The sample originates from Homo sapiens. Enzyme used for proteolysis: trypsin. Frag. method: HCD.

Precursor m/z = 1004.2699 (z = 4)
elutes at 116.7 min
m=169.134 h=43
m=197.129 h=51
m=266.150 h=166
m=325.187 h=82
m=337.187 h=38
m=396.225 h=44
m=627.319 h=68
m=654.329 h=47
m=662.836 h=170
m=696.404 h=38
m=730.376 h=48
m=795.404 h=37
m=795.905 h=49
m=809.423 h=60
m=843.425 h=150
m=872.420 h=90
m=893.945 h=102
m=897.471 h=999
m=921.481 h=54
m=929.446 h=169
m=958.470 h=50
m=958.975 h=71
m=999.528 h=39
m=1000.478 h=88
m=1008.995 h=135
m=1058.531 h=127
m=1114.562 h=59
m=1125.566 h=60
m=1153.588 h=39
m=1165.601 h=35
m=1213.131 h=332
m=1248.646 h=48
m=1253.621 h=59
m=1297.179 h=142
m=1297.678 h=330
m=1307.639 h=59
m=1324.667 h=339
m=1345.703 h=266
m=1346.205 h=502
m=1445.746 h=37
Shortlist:
1) SSGPWNKTAPVQAPPAPVIVTETPEPAMTSGVYRPPGAR (prob. 0.90)
Molecular formula: C179H281N49O54S
Protein match: Protein CDV3 homolog (CDV3, Q9UKY7)
Protein positions: 137-175
Precursor neutral mass: 4013.050 Da
Order not fixed by the main ion series: S1-A9, P10-V11, P17-I19, P24-E25, P26-R39
Fragment assignments: 730.376 is y14 2+ | 843.425 is y16 2+ +PE | 893.945 is y17 2+ +T | 958.470 is y18 2+ +E | 1008.995 is y19 2+ +T | 1058.531 is y20 2+ +V | 1213.131 is y23 2+ +PVI | 1248.646 is y24 2+ +A | 1297.179 is y25 2+ +P | 1345.703 is y26 2+ +P | 897.471 is y26 3+ | 929.446 is b9 | 1125.566 is b11 +PV | 1253.621 is b12 +Q | 627.319 is b12 2+ | 1324.667 is b13 +A | 662.836 is b13 2+ | 795.404 is b16 2+ +PPA | 1000.478 is y19-NH3 2+ | 1307.639 is b13-NH3 | 654.329 is b13-NH3 2+ | 169.134 is internal PV-CO | 197.129 is internal PV | 266.150 is internal APP | 325.187 is internal PVQ | 337.187 is internal APPA | 396.225 is internal APVQ | 795.905 is b16 2+ M+1 | 958.975 is y18 2+ M+1 | 1297.678 is y25 2+ M+1 | 1346.205 is y26 2+ M+1